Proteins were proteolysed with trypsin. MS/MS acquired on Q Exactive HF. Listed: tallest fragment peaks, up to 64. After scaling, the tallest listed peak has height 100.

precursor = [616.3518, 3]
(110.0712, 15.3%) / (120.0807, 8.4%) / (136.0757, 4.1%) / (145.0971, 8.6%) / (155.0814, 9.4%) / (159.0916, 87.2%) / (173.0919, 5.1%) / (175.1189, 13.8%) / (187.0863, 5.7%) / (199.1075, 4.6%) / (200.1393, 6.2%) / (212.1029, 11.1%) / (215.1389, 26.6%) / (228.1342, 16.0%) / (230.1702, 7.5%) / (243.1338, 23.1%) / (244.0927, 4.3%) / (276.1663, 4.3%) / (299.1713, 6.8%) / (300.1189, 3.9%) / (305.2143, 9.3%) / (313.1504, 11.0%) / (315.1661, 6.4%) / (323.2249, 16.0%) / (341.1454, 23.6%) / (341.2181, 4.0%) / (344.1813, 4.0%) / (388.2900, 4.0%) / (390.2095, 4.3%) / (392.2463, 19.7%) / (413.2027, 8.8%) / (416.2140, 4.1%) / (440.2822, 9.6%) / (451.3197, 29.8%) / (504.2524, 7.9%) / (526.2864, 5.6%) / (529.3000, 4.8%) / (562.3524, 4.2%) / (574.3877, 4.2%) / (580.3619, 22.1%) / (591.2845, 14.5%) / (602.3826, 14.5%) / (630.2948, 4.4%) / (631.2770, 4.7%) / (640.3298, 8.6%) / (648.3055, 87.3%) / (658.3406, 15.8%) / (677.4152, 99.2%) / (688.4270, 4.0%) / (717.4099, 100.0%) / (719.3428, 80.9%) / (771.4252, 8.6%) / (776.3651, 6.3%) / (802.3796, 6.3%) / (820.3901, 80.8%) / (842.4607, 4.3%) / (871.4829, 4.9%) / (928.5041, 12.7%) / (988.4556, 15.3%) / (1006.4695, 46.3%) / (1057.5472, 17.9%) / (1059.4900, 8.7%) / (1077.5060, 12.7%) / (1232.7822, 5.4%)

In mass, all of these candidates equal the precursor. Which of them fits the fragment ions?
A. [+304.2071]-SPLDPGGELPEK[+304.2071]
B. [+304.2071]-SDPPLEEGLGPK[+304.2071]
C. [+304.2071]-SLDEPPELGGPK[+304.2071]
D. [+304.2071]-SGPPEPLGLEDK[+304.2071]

A: [+304.2071]-SPLDPGGELPEK[+304.2071].

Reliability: 0.99
Matched peaks: 212.1029 (PGG internal), 244.0927 (GGE internal), 305.2143 (cleaved tag), 341.1454 (PGGE internal), 392.2463 (b1), 451.3197 (y1), 562.3524 (y2-H2O), 574.3877 (a3), 580.3619 (y2), 602.3826 (b3), 677.4152 (y3), 717.4099 (b4), 871.4829 (b6), 928.5041 (b7), 1057.5472 (b8)